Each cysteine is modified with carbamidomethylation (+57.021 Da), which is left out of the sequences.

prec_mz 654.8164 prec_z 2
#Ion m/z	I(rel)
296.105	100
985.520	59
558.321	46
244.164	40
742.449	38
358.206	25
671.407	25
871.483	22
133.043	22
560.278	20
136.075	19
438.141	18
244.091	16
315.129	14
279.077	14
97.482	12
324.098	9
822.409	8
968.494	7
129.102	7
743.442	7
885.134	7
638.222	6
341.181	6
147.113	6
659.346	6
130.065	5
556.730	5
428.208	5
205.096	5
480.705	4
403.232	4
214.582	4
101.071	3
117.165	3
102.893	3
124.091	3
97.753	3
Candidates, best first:
* CYNEAISINPK	99%
PTMs: only the fixed ones
Elemental formula: C56H89N15O19S
Precursor error: +0.2 ppm
Share of listed intensity explained: 81%
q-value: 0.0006
Measured neutral mass: 1307.618 Da
Stretches of unproven order: C1-Y2, S7-I8
Matched peaks: {"y1-H2O": 129.10, "a1": 133.04, "Y immonium": 136.08, "y1": 147.11, "int. NE": 244.09, "y2": 244.16, "a2": 296.11, "int. NEA": 315.13, "b2": 324.10, "y3-NH3": 341.18, "y3": 358.21, "int. NEAI": 428.21, "b3": 438.14, "y5": 558.32, "b5": 638.22, "y6": 671.41, "y7": 742.45, "y8": 871.48, "y9-NH3": 968.49, "y9": 985.52}

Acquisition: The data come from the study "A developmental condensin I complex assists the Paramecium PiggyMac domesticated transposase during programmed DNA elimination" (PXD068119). The sample is from Paramecium tetraurelia. Protease: trypsin. The spectra were recorded on timsTOF Pro 2.